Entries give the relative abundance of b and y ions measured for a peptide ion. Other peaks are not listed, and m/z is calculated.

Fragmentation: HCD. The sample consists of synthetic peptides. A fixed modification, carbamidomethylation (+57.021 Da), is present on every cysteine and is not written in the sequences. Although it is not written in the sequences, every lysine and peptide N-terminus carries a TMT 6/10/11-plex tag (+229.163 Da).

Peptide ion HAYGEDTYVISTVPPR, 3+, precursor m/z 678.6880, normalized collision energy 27
  656.373 1000 (y6)
  502.238 826 (b7^2)
  369.224 739 (y3)
  583.769 696 (b8^2)
  769.457 696 (y7)
  633.304 609 (b9^2)
  451.714 304 (b6^2)
  569.341 304 (y5)
  868.525 304 (y8)
  468.293 217 (y4)
  689.846 174 (b10^2)
  1003.468 174 (b7)
  175.119 130 (y1)
  1166.532 130 (b8)
  601.330 87 (b3)
  902.421 87 (b6)
  1265.600 87 (b9)
  367.229 43 (b1)
  394.200 43 (b5^2)
  438.266 43 (b2)
  787.394 43 (b5)
  1031.588 43 (y9)

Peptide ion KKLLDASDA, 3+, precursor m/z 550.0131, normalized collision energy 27
  722.479 1000 (b7^2)
  643.444 857 (b5^2)
  678.963 714 (b6^2)
  205.082 571 (y2)
  779.992 571 (b8^2)
  585.931 429 (b4^2)
  292.114 286 (y3)
  294.218 286 (b1^2)
  472.847 143 (b2^2)

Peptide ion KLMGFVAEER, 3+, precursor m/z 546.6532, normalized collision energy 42
  304.162 1000 (y2)
  175.119 940 (y1)
  518.325 920 (b5^2)
  444.791 580 (b4^2)
  567.859 480 (b6^2)
  294.218 410 (b1^2)
  350.760 260 (b2^2)
  416.280 240 (b3^2)
  807.400 200 (y7)
  504.241 160 (y4)
  1051.524 160 (y9)
  938.440 140 (y8)
  587.428 100 (b1)
  667.899 80 (b8^2)
  433.204 60 (y3)
  732.420 50 (b9^2)
  888.574 50 (b4)
  1035.643 50 (b5)
  700.512 40 (b2)
  750.378 40 (y6)
  302.158 30 (y5^2)
  831.553 20 (b3)
  1134.711 10 (b6)

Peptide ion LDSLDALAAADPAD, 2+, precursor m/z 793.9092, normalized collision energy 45
  773.424 1000 (b5)
  844.461 600 (b6)
  458.281 330 (b2)
  302.135 310 (y3)
  545.313 230 (b3)
  343.254 130 (b1)
  658.397 120 (b4)
  957.545 110 (b7)
  205.082 80 (y2)
  1028.583 50 (b8)
  134.045 30 (y1)
  417.162 20 (y4)
  1099.620 20 (b9)

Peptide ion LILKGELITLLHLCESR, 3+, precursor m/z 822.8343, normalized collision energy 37
  343.254 1000 (b1)
  556.876 880 (b6^2)
  613.418 600 (b7^2)
  720.484 590 (b9^2)
  456.338 570 (b2)
  1128.583 430 (y9)
  175.119 400 (y1)
  669.960 350 (b8^2)
  801.367 350 (y6)
  262.151 290 (y2)
  833.568 260 (b11^2)
  664.308 250 (y5)
  914.451 240 (y7)
  777.026 220 (b10^2)
  1027.535 200 (y8)
  1241.667 200 (y10)
  1354.751 200 (y11)
  569.422 190 (b3)
  1540.815 180 (y13)
  463.844 160 (b4^2)
  1006.082 150 (y15^2)
  1062.624 150 (y16^2)
  551.224 140 (y4)
  401.187 90 (y6^2)
  949.540 90 (y14^2)
  391.194 60 (y3)
  492.355 60 (b5^2)
  1225.828 50 (b7)
  1483.794 50 (y12)

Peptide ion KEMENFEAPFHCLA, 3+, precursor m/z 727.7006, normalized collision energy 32
  719.376 1000 (b8^2)
  683.857 510 (b7^2)
  841.437 380 (b10^2)
  767.902 190 (b9^2)
  619.336 140 (b6^2)
  545.802 130 (b5^2)
  500.229 90 (y4)
  363.170 60 (y3)
  488.781 60 (b4^2)
  358.739 50 (b2^2)
  744.350 30 (y6)
  909.966 30 (b11^2)
  1366.708 30 (b7)
  1437.745 30 (b8)
  424.259 20 (b3^2)
  587.428 20 (b1)
  815.387 20 (y7)
  203.139 10 (y2)
  294.218 10 (b1^2)
  1090.597 10 (b5)

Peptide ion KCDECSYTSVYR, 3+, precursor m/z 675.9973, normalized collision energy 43
  431.746 1000 (b3^2)
  175.119 850 (y1)
  619.799 490 (b6^2)
  496.268 270 (b4^2)
  576.283 260 (b5^2)
  1164.499 220 (y9)
  701.331 190 (b7^2)
  625.330 170 (y5)
  338.182 150 (y2)
  875.426 150 (y7)
  524.283 140 (y4)
  788.394 120 (y6)
  1035.456 120 (y8)
  751.855 110 (b8^2)
  294.218 70 (b1^2)
  437.251 70 (y3)
  795.371 60 (b9^2)
  862.486 60 (b3)
  374.233 50 (b2^2)
  587.428 40 (b1)
  1279.526 40 (y10)